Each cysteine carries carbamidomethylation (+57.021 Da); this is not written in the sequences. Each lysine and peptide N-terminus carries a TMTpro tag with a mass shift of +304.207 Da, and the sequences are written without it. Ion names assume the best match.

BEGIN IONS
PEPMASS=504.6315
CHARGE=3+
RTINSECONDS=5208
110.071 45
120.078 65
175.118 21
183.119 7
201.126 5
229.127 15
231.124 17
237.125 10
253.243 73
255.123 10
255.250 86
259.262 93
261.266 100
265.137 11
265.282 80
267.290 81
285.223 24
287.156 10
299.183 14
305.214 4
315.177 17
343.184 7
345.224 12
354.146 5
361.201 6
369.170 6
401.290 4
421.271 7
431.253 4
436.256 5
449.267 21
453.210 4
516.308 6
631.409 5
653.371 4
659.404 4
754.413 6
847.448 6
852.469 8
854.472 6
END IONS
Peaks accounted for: 175.118 y1 +R; 401.290 y3 +LL; 516.308 y4 +D; 653.371 y5 +H; 754.413 y6 +T; 449.267 b2 +GS; 659.404 b4 +PL; 431.253 b2-H2O; 421.271 a2; 631.409 a4; 110.071 Imm-H; 305.214 whole tag
Sequences that fit: {"GSPLVTHDLLR": 0.90}
Modified residues: only the fixed ones | Formula: C61[13C]7H115N17[15N]2O19 | Mass error: -4.3 ppm | Intensity explained: 14% | Cleavages seen: 7 of 10 | Residues whose order the peaks leave open: G1-S2, P3-L4

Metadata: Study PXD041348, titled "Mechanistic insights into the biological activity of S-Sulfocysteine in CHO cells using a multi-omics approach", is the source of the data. Sample species: Cricetulus griseus. Sample conditions: run type: fraction series; strain: CHO-K1 GS; material: cells; extract: tryptic peptides, high pH reversed-phase fraction; fraction: fraction 3. Enzymatic digestion was performed using trypsin. Analysis was carried out on timsTOF Pro.